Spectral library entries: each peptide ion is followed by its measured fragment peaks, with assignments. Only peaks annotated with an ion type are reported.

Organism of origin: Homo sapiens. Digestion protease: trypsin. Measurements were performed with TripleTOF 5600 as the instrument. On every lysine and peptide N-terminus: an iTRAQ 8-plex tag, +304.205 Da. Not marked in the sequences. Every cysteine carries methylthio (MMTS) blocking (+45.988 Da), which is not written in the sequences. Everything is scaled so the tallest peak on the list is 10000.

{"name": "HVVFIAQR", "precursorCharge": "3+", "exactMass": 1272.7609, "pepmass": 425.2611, "mz": [110.071, 442.272, 634.368, 175.120, 221.639, 733.433, 414.275, 487.300, 541.344, 305.211, 233.165, 374.214, 286.149, 247.145, 158.090, 357.190, 219.147, 261.161, 832.495, 112.087, 200.102, 303.181, 640.401, 470.276], "h": [10000, 9155, 6235, 4717, 3748, 2703, 2522, 2241, 1696, 1520, 1514, 1371, 1064, 1059, 984, 750, 733, 709, 653, 623, 587, 576, 546, 461], "ion": ["immonium H", "b1", "y5", "y1", "b1++", "y6", "a1", "y4", "b2", "intact tag", "internal FI-CO", "y3", "y2-NH3", "internal VF", "y1-NH3", "y3-NH3", "internal VF-CO", "internal FI", "y7", "immonium R-NH3", "internal AQ", "y2", "b3", "y4-NH3"]}
Confidence: confident, 99%

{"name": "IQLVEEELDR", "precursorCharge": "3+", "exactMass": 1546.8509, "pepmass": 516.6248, "mz": [418.296, 546.355, 175.120, 790.360, 659.443, 661.320, 532.275, 889.438, 403.232, 229.120, 158.095, 643.299, 259.094, 290.143, 386.205, 102.054, 514.258, 1002.501, 631.441, 887.534, 773.339], "h": [10000, 7993, 3843, 2925, 2893, 2201, 2111, 1658, 1343, 1033, 936, 862, 831, 826, 729, 724, 723, 620, 516, 393, 310], "ion": ["b1", "b2", "y1", "y6", "b3", "y5", "y4", "y7", "y3", "internal VE", "y1-NH3", "y5-H2O", "internal EE", "y2", "y3-NH3", "immonium E", "y4-H2O", "y8", "a3", "b5", "y6-NH3"]}
Confidence: confident, 99%